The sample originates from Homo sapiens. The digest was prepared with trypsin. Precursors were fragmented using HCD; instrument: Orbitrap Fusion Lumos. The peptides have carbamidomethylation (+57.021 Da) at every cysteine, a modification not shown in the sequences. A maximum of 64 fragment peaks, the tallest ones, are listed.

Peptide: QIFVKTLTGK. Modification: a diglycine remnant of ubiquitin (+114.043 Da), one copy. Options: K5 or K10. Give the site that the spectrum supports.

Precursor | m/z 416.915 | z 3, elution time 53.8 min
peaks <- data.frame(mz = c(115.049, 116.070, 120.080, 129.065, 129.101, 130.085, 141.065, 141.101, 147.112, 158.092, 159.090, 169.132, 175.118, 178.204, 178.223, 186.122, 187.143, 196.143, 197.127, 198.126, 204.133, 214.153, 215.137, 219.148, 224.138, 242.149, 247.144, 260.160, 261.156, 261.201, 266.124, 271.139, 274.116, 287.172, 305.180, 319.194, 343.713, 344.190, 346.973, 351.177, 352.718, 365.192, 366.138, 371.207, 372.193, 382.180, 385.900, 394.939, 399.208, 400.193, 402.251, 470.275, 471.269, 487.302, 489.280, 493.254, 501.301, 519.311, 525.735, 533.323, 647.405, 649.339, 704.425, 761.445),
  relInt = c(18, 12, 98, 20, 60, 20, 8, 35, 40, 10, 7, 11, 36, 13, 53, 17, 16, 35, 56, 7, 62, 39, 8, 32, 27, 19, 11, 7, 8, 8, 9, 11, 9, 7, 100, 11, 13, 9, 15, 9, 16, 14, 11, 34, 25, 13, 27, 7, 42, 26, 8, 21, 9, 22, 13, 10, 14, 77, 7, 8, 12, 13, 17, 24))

Looking at y2+ at 204.133, y3+ at 305.180 and y5+ at 519.311, the match is with K5, not with K10. Site: K5. Peptide: QIFVK[GG]TLTGK.

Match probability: 0.99
Explained peaks: y1+ at 147.112 | y2+ at 204.133 | y3+ at 305.180 | y5+ at 519.311 | y5++ at 260.160 | y6+ at 761.445 | b2+ at 242.149 | y1-H2O+ at 129.101 | y1-NH3+ at 130.085 | y2-H2O+ at 186.122 | y3-H2O+ at 287.172 | y5-H2O+ at 501.301 | b2-H2O+ at 224.138 | b3-H2O+ at 371.207 | b3-NH3+ at 372.193 | b4-H2O+ at 470.275 | a2+ at 214.153 | int TL-CO at 187.143 | int TL-H2O at 197.127 | int TL at 215.137 | int FV-CO at 219.148 | int FV at 247.144 | int IF at 261.156 | int K[GG]T at 344.190 | int FVK[GG] at 489.280 | immonium F at 120.080